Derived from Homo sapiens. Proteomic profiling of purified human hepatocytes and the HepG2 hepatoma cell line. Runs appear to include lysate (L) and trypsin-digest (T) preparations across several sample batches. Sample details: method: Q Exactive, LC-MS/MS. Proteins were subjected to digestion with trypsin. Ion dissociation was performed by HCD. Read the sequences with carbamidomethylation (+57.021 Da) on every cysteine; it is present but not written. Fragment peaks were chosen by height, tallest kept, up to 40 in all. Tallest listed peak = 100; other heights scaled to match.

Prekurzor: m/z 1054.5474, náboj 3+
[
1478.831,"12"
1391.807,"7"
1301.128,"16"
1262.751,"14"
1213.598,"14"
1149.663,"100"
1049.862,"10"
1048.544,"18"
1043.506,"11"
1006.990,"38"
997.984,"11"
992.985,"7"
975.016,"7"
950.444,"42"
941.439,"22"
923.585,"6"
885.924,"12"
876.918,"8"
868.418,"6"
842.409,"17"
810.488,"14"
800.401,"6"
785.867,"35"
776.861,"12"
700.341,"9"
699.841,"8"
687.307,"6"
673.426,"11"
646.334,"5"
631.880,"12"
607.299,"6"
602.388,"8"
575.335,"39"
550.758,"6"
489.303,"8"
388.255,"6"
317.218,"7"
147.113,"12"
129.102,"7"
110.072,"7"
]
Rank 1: ETYHRINEGIGQGDLSELPELHALTAGLK
Assignment confidence: 0.99
Molecular formula: C138H221N39O46 | Calculated mass: 3160.6153 Da | Precursor mass error: +1.6 ppm | Explained intensity: 91% | Bond coverage: 17 of 28 | From protein: Peroxisomal acyl-coenzyme A oxidase 1 (ACOX1, Q15067) | Protein's organism: Homo sapiens | Observed mass: 3160.620 Da | Order not fixed by the main ion series: E1-I6, N7-E8, G11-Q12, G13-D14, P19-L21, G27-L28
Labelled peaks: 110.072: imm. H; 129.102: y1-H2O+; 147.113: y1+; 317.218: y3+; 388.255: y4+; 489.303: y5+; 550.758: b9++; 575.335: y11++; 602.388: y6+; 607.299: b10++; 631.880: y12++; 673.426: y7+; 699.841: b12++; 700.341: b12++ isotope; 776.861: b14-H2O++; 785.867: b14++; 800.401: b6+; 810.488: y8+; 842.409: b15++; 876.918: b16-H2O++; 885.924: b16++; 941.439: b17-H2O++; 950.444: b17++; 975.016: y19++; 997.984: b18-H2O++; 1006.990: b18++; 1043.506: b8+; 1048.544: parent-H2O+++; 1149.663: y11+; 1213.598: b10+; 1262.751: y12+; 1391.807: y13+; 1478.831: y14+